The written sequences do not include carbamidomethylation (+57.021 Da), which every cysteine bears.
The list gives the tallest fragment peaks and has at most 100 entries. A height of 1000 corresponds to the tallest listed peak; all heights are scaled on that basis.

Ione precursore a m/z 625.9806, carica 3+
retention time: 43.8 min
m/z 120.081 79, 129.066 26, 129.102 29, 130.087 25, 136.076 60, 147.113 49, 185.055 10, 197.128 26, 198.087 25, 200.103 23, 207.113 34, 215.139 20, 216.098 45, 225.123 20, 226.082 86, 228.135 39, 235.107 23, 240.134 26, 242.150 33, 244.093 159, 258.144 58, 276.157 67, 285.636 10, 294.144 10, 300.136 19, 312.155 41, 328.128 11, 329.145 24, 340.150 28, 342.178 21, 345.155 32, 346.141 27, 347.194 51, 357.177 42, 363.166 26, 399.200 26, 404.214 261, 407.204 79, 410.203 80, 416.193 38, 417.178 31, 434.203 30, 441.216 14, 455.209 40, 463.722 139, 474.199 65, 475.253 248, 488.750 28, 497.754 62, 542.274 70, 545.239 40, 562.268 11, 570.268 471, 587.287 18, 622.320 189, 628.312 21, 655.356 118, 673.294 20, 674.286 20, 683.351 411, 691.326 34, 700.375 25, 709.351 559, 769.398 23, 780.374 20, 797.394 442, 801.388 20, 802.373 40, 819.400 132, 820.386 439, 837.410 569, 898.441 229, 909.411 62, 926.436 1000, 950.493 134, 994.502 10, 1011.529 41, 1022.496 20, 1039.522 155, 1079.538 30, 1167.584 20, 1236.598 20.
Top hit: RSYYLNEIQSFAGAEK (almost certain)
PTMs: none
Formula: C84H126N22O27
Bond coverage: 13 of 15
Protein match: Speriolin-like protein (SPATC1L, Q9H0A9)
Location: 176-191
Observed mass: 1874.920 Da
Order not fixed by the main ion series: R1-Y3
Peak annotations: Imm-F 120.08 | AG internal 129.07 | y1-H2O 129.10 | y1-NH3 130.09 | Imm-Y 136.08 | y1 147.11 | QS-H2O internal 198.09 | AGA internal 200.10 | SF-CO internal 207.11 | QS internal 216.10 | NE-H2O internal 226.08 | LN internal 228.14 | SF internal 235.11 | IQ internal 242.15 | NE internal 244.09 | y2-H2O 258.14 | y2 276.16 | b4²⁺ 285.64 | AGAE internal 329.15 | b5²⁺ 342.18 | QSF-H2O internal 345.16 | y3 347.19 | LNE internal 357.18 | QSF internal 363.17 | b6²⁺ 399.20 | y4 404.21 | b3 407.20 | y8-H2O²⁺ 410.20 | QSFA internal 434.20 | b7-NH3²⁺ 455.21 | b7²⁺ 463.72 | y5 475.25 | a4 542.27 | b4 570.27 | y6 622.32 | a5 655.36 | b5 683.35 | y7 709.35 | a6 769.40 | b6-NH3 780.37 | b6 797.39 | y8-H2O 819.40 | y8-NH3 820.39 | y8 837.41 | a7 898.44 | b7-NH3 909.41 | b7 926.44 | y9 950.49 | a8 1011.53 | b8-NH3 1022.50 | b8 1039.52 | y10 1079.54 | b9 1167.58 | b10-H2O 1236.60

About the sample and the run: Sample species: Homo sapiens. The protein sample was treated with trypsin for digestion. Fragmentation technique: HCD.